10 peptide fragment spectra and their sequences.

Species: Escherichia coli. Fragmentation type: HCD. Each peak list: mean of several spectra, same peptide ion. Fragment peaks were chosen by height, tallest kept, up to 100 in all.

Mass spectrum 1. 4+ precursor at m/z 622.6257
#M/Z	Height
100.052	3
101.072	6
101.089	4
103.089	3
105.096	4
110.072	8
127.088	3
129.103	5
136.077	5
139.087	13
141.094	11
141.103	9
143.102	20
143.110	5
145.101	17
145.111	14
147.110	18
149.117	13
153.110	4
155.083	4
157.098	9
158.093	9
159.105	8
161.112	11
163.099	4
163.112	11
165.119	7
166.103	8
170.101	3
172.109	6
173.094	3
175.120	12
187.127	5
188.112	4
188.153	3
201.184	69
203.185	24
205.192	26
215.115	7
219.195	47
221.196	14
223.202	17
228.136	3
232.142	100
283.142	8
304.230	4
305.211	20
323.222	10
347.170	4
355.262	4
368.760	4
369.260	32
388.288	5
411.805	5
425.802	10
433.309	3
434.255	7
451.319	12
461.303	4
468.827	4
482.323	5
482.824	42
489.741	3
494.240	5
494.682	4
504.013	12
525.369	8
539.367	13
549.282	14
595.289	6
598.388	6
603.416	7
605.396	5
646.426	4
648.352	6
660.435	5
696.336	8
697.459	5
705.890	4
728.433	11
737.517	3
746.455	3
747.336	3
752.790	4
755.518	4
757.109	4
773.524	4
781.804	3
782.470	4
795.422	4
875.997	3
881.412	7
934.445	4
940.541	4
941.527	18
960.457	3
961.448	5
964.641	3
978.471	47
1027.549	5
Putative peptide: [iTRAQ8plex]-K[iTRAQ8plex]LNIK[iTRAQ8plex]PGQTTFDGR - high, 99%
Molecular formula: C90[13C]21H187N30[15N]3O30; Calculated monoisotopic mass: 2486.4737 Da
Marked peaks: [(175.120, "y1"), (232.142, "y2"), (347.170, "y3"), (494.240, "y4"), (595.289, "y5"), (696.336, "y6"), (881.412, "y8"), (978.471, "y9"), (489.741, "y9++"), (705.890, "y10++"), (875.997, "y13++"), (737.517, "b1"), (369.260, "b1++"), (425.802, "b2++"), (964.641, "b3"), (482.824, "b3++"), (539.367, "b4++"), (755.518, "b5++"), (504.013, "b5+++"), (752.790, "b12+++"), (158.093, "y1-NH3"), (215.115, "y2-NH3"), (960.457, "y9-H2O"), (961.448, "y9-NH3"), (283.142, "internal-PGQ"), (660.435, "internal-NIK[iTRAQ8plex]"), (773.524, "internal-LNIK[iTRAQ8plex]"), (101.072, "Q immonium"), (305.211, "whole tag")]

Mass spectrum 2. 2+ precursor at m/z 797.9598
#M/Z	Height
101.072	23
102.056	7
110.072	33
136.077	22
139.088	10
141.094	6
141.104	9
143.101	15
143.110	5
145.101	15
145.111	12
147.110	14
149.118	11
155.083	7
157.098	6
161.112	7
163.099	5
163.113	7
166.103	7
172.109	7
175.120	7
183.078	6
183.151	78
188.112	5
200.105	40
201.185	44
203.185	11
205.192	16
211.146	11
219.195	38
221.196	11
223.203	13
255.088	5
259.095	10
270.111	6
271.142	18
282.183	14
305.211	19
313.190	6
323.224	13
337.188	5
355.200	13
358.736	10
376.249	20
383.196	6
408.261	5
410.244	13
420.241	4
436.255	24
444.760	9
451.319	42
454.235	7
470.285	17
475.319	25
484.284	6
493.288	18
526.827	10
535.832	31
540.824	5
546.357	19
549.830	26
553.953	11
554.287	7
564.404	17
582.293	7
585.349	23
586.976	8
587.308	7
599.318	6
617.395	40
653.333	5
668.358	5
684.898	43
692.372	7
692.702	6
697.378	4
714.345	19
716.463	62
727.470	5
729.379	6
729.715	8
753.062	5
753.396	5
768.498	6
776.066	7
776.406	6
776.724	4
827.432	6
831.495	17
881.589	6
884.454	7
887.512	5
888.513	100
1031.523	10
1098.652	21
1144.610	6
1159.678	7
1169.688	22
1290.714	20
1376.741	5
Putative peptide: [iTRAQ8plex]-MYDLGFIK[iTRAQ8plex] - fairly high, 90%
Molecular formula: C61[13C]14H119N15[15N]2O18S; Calculated monoisotopic mass: 1593.9050 Da
Marked peaks: [(451.319, "y1"), (564.404, "y2"), (768.498, "y4"), (881.589, "y5"), (1159.678, "y7"), (436.255, "b1"), (599.318, "b2"), (714.345, "b3"), (827.432, "b4"), (884.454, "b5"), (1031.523, "b6"), (1144.610, "b7"), (408.261, "a1"), (136.077, "Y immonium"), (305.211, "whole tag")]

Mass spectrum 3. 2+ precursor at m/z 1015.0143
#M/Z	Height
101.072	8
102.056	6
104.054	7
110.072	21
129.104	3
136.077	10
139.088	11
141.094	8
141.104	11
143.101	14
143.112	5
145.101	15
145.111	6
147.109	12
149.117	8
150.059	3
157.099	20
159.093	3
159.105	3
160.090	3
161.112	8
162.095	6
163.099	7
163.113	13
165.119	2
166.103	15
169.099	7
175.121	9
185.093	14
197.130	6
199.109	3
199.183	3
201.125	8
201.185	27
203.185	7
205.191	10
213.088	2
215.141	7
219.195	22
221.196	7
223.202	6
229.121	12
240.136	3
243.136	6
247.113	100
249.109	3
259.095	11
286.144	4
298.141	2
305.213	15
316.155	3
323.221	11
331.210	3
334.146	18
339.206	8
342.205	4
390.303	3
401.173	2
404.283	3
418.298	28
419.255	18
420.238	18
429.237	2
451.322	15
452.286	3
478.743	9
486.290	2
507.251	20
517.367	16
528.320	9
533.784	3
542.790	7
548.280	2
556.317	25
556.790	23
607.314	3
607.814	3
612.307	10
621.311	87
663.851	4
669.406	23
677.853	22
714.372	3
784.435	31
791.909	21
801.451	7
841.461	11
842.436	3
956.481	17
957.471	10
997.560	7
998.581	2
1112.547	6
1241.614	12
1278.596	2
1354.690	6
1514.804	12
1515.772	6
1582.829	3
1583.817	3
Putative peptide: [iTRAQ8plex]-NHLN[Deamidated]GN[Deamidated]GVEIIDISPM - high, 99%
Molecular formula: C80[13C]7H141N22[15N]O30S; Calculated monoisotopic mass: 2028.0141 Da
Marked peaks: [(150.059, "y1"), (247.113, "y2"), (334.146, "y3"), (419.255, "b1"), (556.317, "b2"), (669.406, "b3"), (784.435, "b4"), (841.461, "b5"), (956.481, "b6"), (556.790, "b8++"), (1241.614, "b9"), (621.311, "b9++"), (1354.690, "b10"), (677.853, "b10++"), (791.909, "b12++"), (548.280, "b8-NH3++"), (612.307, "b9-H2O++"), (528.320, "a2"), (129.104, "internal-GV-CO"), (157.099, "internal-GV"), (185.093, "internal-SP"), (201.125, "internal-IS"), (215.141, "internal-EI-CO"), (229.121, "internal-LN[Deamidated]"), (243.136, "internal-EI"), (286.144, "internal-LN[Deamidated]G"), (298.141, "internal-DIS-H2O"), (316.155, "internal-DIS"), (342.205, "internal-VEI"), (401.173, "internal-LN[Deamidated]GN[Deamidated]"), (429.237, "internal-IDIS"), (102.056, "E immonium"), (104.054, "M immonium"), (110.072, "H immonium"), (305.213, "whole tag"), (957.471, "b6 iso1")]

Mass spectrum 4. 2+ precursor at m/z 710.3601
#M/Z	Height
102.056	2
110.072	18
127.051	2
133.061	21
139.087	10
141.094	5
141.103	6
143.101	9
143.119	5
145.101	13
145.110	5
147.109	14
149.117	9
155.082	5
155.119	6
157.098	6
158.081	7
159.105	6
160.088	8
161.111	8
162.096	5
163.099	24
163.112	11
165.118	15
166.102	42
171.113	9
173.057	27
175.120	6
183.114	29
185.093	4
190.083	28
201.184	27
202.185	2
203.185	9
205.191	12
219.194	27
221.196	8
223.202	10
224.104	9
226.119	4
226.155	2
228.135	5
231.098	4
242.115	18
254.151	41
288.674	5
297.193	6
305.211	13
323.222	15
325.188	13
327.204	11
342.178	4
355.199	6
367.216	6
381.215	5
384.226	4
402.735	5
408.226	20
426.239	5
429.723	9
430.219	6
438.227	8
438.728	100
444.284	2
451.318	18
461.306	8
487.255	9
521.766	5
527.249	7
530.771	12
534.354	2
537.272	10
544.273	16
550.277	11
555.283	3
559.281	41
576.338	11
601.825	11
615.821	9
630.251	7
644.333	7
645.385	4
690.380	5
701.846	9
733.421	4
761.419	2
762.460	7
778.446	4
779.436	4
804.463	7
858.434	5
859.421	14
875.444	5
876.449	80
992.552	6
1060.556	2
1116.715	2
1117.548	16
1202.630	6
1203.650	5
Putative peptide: [iTRAQ8plex]-RDNADPSGLGN - high, 99%
Molecular formula: C50[13C]7H94N19[15N]O22; Calculated monoisotopic mass: 1418.7057 Da
Marked peaks: [(133.061, "y1"), (190.083, "y2"), (544.273, "y6"), (461.306, "b1"), (576.338, "b2"), (690.380, "b3"), (761.419, "b4"), (876.449, "b5"), (438.728, "b5++"), (487.255, "b6++"), (530.771, "b7++"), (1117.548, "b8"), (559.281, "b8++"), (615.821, "b9++"), (644.333, "b10++"), (173.057, "y2-NH3"), (342.178, "y4-H2O"), (527.249, "y6-NH3"), (858.434, "b5-H2O"), (859.421, "b5-NH3"), (429.723, "b5-H2O++"), (430.219, "b5-NH3++"), (521.766, "b7-H2O++"), (550.277, "b8-H2O++"), (733.421, "a4"), (701.846, "prec-NH3++"), (224.104, "internal-PSG-H2O"), (228.135, "internal-GLG"), (242.115, "internal-PSG"), (355.199, "internal-PSGL"), (305.211, "whole tag")]

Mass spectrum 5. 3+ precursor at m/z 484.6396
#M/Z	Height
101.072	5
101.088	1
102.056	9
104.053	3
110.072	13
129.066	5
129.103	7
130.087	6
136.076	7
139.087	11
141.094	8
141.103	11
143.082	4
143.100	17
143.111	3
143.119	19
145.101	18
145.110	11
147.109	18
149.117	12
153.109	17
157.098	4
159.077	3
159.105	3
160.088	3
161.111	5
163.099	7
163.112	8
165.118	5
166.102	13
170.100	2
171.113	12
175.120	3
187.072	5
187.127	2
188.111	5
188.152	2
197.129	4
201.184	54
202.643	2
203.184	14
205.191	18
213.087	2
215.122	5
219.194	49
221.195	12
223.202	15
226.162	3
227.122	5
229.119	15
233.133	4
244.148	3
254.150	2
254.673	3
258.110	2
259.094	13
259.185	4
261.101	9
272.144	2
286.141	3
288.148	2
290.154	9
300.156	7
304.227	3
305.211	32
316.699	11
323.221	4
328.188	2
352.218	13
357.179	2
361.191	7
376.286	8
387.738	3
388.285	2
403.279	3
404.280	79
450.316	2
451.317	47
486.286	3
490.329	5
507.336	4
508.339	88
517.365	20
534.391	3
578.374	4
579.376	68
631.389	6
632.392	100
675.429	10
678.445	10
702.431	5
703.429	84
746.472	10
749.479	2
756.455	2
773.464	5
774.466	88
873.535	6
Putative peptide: [iTRAQ8plex]-VLDAAVAGK[iTRAQ8plex] - high, 99%
Molecular formula: C51[13C]14H114N16[15N]2O18; Calculated monoisotopic mass: 1450.8969 Da
Marked peaks: [(451.317, "y1"), (226.162, "y1++"), (508.339, "y2"), (254.673, "y2++"), (579.376, "y3"), (678.445, "y4"), (749.479, "y5"), (404.280, "b1"), (517.365, "b2"), (632.392, "b3"), (703.429, "b4"), (774.466, "b5"), (873.535, "b6"), (490.329, "y2-H2O"), (756.455, "b5-H2O"), (376.286, "a1"), (675.429, "a4"), (746.472, "a5"), (101.072, "internal-AG-CO"), (129.066, "internal-AG"), (143.082, "internal-AA"), (143.119, "internal-AV-CO"), (159.077, "internal-DA-CO"), (171.113, "internal-AV"), (187.072, "internal-DA"), (229.119, "internal-LD"), (258.110, "internal-DAA"), (300.156, "internal-LDA"), (357.179, "internal-DAAV"), (305.211, "whole tag")]

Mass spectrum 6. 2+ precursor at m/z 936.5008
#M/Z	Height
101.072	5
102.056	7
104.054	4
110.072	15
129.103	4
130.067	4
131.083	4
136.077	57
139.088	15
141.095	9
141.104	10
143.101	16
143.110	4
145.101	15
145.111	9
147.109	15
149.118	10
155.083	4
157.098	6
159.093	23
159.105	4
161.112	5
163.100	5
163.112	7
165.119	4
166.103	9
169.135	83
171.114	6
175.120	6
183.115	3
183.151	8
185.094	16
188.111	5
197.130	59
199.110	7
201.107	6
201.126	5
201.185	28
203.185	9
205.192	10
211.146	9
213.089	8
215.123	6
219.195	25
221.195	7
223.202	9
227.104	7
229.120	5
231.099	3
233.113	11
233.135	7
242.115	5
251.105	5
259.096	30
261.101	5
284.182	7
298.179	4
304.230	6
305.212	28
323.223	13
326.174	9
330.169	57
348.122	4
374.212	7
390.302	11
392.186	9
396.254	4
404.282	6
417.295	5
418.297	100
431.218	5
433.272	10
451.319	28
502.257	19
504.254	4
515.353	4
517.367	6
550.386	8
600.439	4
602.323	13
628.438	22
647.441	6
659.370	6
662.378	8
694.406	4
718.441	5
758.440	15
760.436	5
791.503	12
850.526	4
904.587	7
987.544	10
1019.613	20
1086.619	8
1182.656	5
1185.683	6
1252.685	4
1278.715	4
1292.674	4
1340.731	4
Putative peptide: [iTRAQ8plex]-LPIYLDYSATTPVD - high, 99%
Molecular formula: C80[13C]7H134N17[15N]O27; Calculated monoisotopic mass: 1870.9871 Da
Marked peaks: [(233.113, "y2"), (330.169, "y3"), (431.218, "y4"), (418.297, "b1"), (515.353, "b2"), (628.438, "b3"), (791.503, "b4"), (904.587, "b5"), (1019.613, "b6"), (390.302, "a1"), (600.439, "a3"), (298.179, "internal-TPV"), (374.212, "internal-PIY"), (392.186, "internal-YLD"), (602.323, "internal-PIYLD"), (136.077, "Y immonium"), (305.212, "whole tag")]

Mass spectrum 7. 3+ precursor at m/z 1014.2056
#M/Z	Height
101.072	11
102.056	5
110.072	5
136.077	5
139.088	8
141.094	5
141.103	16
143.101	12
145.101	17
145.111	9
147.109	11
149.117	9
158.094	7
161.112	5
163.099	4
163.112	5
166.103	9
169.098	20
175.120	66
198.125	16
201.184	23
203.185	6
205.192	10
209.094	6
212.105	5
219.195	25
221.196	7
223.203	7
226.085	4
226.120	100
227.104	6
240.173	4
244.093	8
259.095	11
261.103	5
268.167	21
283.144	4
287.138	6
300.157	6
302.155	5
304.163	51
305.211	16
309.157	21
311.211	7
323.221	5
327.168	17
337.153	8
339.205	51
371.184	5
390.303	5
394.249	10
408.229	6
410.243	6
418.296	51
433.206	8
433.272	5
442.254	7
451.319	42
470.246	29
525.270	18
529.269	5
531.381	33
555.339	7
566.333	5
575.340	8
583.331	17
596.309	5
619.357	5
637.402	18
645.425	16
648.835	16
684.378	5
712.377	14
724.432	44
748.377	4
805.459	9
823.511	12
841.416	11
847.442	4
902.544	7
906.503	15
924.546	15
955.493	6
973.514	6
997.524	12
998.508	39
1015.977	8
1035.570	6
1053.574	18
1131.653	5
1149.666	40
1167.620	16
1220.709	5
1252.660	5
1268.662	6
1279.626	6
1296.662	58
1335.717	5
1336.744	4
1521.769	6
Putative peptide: [iTRAQ8plex]-LINC[Carbamidomethyl]TFNEPQLADAPQTVSWK[iTRAQ8plex] - high, 99%
Molecular formula: C122[13C]14H214N34[15N]2O40S; Calculated monoisotopic mass: 3039.5949 Da
Marked peaks: [(451.319, "y1"), (637.402, "y2"), (724.432, "y3"), (823.511, "y4"), (924.546, "y5"), (1149.666, "y7"), (575.340, "y7++"), (1220.709, "y8"), (1335.717, "y9"), (418.296, "b1"), (531.381, "b2"), (645.425, "b3"), (805.459, "b4"), (906.503, "b5"), (1053.574, "b6"), (1167.620, "b7"), (1296.662, "b8"), (1521.769, "b10"), (1131.653, "y7-H2O"), (566.333, "y7-H2O++"), (1035.570, "b6-H2O"), (1279.626, "b8-NH3"), (390.303, "a1"), (1268.662, "a8"), (300.157, "internal-LAD"), (309.157, "internal-PQT-H2O"), (327.168, "internal-PQT"), (339.205, "internal-PQL"), (410.243, "internal-PQLA"), (525.270, "internal-PQLAD"), (596.309, "internal-PQLADA"), (101.072, "Q immonium"), (102.056, "E immonium"), (305.211, "whole tag")]

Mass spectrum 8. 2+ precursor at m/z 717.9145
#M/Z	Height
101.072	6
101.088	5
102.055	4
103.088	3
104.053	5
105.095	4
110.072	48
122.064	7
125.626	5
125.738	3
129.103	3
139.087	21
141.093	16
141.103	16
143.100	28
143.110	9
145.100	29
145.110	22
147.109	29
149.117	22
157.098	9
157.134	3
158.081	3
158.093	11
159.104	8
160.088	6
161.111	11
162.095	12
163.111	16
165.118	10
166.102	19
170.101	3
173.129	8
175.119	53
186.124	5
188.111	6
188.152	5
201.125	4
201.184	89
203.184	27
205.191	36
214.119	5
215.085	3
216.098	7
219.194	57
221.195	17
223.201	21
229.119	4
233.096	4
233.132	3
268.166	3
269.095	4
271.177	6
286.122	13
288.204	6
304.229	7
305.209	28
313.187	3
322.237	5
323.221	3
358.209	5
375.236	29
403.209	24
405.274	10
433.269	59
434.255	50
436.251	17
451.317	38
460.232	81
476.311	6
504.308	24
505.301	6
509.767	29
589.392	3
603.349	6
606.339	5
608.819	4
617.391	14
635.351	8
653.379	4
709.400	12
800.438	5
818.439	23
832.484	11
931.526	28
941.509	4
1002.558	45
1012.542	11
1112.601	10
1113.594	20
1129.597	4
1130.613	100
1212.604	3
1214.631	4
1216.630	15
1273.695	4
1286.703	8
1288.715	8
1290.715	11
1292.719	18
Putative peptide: [iTRAQ8plex]-QAITNVESIR - high, 99%
Molecular formula: C54[13C]7H107N18[15N]O20; Calculated monoisotopic mass: 1433.8145 Da
Marked peaks: [(175.119, "y1"), (288.204, "y2"), (375.236, "y3"), (603.349, "y5"), (818.439, "y7"), (1002.558, "y9"), (433.269, "b1"), (504.308, "b2"), (617.391, "b3"), (832.484, "b5"), (158.093, "y1-NH3"), (271.177, "y2-NH3"), (358.209, "y3-NH3"), (1130.613, "b8-NH3"), (405.274, "a1"), (476.311, "a2"), (589.392, "a3"), (709.400, "prec-NH3++"), (101.072, "Q immonium"), (102.055, "E immonium"), (305.209, "whole tag")]

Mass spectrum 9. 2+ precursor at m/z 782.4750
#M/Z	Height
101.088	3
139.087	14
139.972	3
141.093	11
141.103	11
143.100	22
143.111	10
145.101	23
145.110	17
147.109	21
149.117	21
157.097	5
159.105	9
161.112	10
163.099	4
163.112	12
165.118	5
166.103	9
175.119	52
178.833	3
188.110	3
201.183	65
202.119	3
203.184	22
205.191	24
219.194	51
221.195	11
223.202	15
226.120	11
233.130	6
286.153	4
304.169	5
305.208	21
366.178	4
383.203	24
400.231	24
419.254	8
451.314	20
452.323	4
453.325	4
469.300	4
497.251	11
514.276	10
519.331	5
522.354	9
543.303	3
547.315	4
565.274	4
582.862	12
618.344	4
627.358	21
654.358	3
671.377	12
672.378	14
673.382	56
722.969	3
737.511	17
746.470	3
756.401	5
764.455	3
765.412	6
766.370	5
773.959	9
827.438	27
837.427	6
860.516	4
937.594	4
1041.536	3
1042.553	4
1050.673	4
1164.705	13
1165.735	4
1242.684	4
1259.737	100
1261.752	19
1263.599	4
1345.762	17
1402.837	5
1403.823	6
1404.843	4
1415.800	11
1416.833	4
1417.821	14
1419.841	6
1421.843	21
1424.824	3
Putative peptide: [iTRAQ8plex]-K[iTRAQ8plex]AELNPQR - high, 99%
Molecular formula: C54[13C]14H118N20[15N]2O19; Calculated monoisotopic mass: 1562.9354 Da
Marked peaks: [(175.119, "y1"), (400.231, "y3"), (514.276, "y4"), (627.358, "y5"), (756.401, "y6"), (827.438, "y7"), (737.511, "b1"), (937.594, "b3"), (1050.673, "b4"), (1164.705, "b5"), (582.862, "b5++"), (286.153, "y2-NH3"), (383.203, "y3-NH3"), (497.251, "y4-NH3"), (773.959, "prec-NH3++"), (305.208, "whole tag")]

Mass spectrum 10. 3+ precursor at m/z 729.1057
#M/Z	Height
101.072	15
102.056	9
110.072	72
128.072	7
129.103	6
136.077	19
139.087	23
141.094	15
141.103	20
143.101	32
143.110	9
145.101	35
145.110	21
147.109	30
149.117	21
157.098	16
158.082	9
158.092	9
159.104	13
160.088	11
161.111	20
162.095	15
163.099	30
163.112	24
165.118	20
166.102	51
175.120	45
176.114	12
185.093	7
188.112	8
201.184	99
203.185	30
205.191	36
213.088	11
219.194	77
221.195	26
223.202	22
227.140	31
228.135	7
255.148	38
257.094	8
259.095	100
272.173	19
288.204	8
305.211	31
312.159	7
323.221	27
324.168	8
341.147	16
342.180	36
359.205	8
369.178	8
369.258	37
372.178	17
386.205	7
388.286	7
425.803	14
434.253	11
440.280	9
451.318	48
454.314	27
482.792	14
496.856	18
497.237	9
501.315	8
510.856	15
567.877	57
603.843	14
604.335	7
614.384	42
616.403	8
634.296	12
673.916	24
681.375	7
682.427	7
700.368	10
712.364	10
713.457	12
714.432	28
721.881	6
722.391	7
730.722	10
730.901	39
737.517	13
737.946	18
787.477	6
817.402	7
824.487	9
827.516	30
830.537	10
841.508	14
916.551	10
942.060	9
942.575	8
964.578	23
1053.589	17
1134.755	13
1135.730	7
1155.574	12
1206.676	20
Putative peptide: [iTRAQ8plex]-K[iTRAQ8plex]IEGGQHLNVNVLR - high, 99%
Molecular formula: C82[13C]14H165N29[15N]2O26; Calculated monoisotopic mass: 2184.2952 Da
Marked peaks: [(175.120, "y1"), (288.204, "y2"), (501.315, "y4"), (714.432, "y6"), (827.516, "y7"), (964.578, "y8"), (482.792, "y8++"), (1206.676, "y11"), (603.843, "y11++"), (737.517, "b1"), (369.258, "b1++"), (425.803, "b2++"), (158.092, "y1-NH3"), (101.072, "Q immonium"), (102.056, "E immonium"), (110.072, "H immonium"), (305.211, "whole tag"), (604.335, "y11++ iso1")]